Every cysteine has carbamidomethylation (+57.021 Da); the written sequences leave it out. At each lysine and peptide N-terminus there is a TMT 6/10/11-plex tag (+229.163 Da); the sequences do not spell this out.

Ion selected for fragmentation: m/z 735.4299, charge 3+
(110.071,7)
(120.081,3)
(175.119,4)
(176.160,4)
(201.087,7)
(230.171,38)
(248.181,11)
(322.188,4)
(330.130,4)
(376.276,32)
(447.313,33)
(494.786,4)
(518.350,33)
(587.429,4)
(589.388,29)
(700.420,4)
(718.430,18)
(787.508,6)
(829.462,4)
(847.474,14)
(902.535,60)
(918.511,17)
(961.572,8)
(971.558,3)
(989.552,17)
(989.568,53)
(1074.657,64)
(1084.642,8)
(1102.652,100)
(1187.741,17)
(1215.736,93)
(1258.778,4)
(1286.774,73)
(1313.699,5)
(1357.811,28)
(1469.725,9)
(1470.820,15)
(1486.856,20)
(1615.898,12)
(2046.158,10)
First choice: KAEDSLLAAEEAAAK
Reliability: 99%
PTMs: only the fixed ones
Elemental formula: C88[13C]12H169N20[15N]3O31
Share of listed intensity explained: 91%
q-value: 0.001
Source protein: Isoform 6 of Tropomyosin alpha-1 chain (TPM1, P09493-6)
Location: 66-80
Protein's organism: Homo sapiens
Observed mass: 2203.268 Da
Order taken from the database: A2-E3
Ion assignments:
201.09 AE internal
230.17 whole tag
330.13 AEE internal
376.28 y1
447.31 y2
518.35 y3
587.43 b1
589.39 y4
700.42 y5-H2O
718.43 y5
787.51 b3
829.46 y6-H2O
847.47 y6
902.54 b4
918.51 y7
961.57 a5
971.56 b5-H2O
989.55 y8
989.57 b5
1074.66 a6
1084.64 b6-H2O
1102.65 b6
1187.74 a7
1215.74 b7
1258.78 a8
1286.77 b8
1357.81 b9
1486.86 b10
1615.90 b11

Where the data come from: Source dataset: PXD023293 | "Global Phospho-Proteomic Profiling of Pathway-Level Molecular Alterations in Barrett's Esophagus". The analysed material came from Homo sapiens. Conditions of this sample: material: esophageal biopsy; multiplexed: Barrett's esophagus, paired adjacent normal and non-Barrett's control biopsies. The peptides result from digestion with trypsin. Run on Q Exactive HF-X. Peaks come from MaxQuant's processed lists, in which most multiply charged fragments are given as 1+.